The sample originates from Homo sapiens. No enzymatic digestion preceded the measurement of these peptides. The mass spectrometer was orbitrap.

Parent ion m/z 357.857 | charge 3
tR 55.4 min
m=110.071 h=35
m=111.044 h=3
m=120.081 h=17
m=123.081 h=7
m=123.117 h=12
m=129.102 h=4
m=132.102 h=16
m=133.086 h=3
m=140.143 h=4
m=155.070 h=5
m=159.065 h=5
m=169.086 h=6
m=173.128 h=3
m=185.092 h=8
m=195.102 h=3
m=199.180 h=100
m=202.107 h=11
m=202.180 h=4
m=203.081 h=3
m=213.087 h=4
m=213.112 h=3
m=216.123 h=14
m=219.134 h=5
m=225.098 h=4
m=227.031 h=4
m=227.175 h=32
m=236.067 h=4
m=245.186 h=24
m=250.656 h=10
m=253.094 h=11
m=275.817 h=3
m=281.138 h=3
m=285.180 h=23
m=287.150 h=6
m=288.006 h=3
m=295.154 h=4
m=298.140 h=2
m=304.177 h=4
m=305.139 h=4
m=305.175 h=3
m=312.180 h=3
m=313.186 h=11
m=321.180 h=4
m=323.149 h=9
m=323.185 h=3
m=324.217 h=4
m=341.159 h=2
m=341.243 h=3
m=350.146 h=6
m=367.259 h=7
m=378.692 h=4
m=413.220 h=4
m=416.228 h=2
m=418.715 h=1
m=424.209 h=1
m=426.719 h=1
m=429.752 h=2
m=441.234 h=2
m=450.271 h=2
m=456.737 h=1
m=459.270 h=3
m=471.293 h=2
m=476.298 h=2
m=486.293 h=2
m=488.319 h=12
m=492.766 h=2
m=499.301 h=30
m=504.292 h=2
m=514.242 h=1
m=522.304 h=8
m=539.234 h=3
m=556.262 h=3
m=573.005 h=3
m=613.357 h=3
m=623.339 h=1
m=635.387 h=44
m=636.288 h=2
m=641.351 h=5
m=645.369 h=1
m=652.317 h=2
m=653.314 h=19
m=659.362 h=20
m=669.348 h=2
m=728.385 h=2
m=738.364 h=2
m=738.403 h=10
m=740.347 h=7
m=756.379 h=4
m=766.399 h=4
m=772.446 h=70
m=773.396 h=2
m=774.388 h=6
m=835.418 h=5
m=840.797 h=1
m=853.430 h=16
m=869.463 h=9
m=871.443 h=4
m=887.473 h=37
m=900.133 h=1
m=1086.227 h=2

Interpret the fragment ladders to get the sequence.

Given a precursor m/z of 357.857 and a charge of 3+, the neutral mass equals 1070.549 Da.

Here is the y series, read from the C-terminus and starting from water plus a proton (19.018):
y1 132.102: +113.084 = L/I
y2 219.134: +87.032 = S
y4 488.319: +269.185 = perhaps L/I + R (order unknown)
y5 635.387: +147.068 = F
y6 772.446: +137.059 = H
y7 887.473: +115.027 = D
Last y ion to whole peptide (MH+): 184.08 = perhaps P + S (order unknown)

b ladder (N-terminus first), start = proton (1.007):
b2 185.092: +184.085 = perhaps P + S (order unknown)
b 740.347: +555.255 = an open gap
b 853.430: +113.083 = L/I
Delta (MH+ - H2O - last b): 200.12 = perhaps L/I + S, or T + V (order unknown)

Joining the ladders at b 740.347 and y 488.319: 156.10 = R

Together the steps give [184.085]DHFRLSL, with each open stretch written as its mass. I and L are not distinguished.

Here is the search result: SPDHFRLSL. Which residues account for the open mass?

SP weighs 184.085, for the gap of 184.085.
The peptide's calculated mass is 1070.551 Da.

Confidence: 0.99
Fragment matches: 110.071 [immonium H], 120.081 [immonium F], 132.102 [y1], 185.092 [b2], 219.134 [y2], 350.146 [internal-PDH], 441.234 [internal-HFR], 471.293 [y4-NH3], 488.319 [y4], 492.766 [y8(2+)], 504.292 [internal-FRLS], 556.262 [internal-DHFR], 635.387 [y5], 653.314 [internal-PDHFR], 740.347 [b6], 766.399 [internal-PDHFRL], 772.446 [y6], 835.418 [b7-H2O], 853.430 [b7], 869.463 [y7-H2O], 887.473 [y7]